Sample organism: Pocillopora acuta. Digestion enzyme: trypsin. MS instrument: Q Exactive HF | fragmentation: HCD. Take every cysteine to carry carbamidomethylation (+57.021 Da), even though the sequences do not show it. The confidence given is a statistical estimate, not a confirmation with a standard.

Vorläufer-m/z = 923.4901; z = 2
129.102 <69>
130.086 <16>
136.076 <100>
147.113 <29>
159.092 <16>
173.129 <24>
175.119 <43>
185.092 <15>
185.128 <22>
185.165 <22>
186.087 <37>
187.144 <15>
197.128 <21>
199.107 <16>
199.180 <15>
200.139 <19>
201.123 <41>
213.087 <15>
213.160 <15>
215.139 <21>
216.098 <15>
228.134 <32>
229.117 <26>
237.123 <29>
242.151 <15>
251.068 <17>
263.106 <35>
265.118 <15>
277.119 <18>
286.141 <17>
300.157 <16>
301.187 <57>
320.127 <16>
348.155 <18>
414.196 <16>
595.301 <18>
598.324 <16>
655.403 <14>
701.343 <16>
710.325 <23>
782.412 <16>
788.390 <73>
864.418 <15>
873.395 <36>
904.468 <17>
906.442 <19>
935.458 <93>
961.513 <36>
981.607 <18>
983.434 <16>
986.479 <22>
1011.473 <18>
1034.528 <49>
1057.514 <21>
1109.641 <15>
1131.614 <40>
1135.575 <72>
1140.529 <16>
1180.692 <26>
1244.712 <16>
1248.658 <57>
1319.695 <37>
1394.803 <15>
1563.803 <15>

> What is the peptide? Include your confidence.
GQIDLALTVFPETTQGR
Estimated confidence: 99%

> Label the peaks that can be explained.
y8 935.458, y7 788.390, y10 1135.575, y11 1248.658, y9 1034.528, y1 175.119, y12 1319.695, b2 186.087, b4 414.196, DLA internal 300.157, b6 598.324
Probably mixed in: TYTLNLEFYGEVDPGK (2+), giving y1 147.113, b2 265.118, y3 301.187, y7 701.343, y9 1011.473, y10 1140.529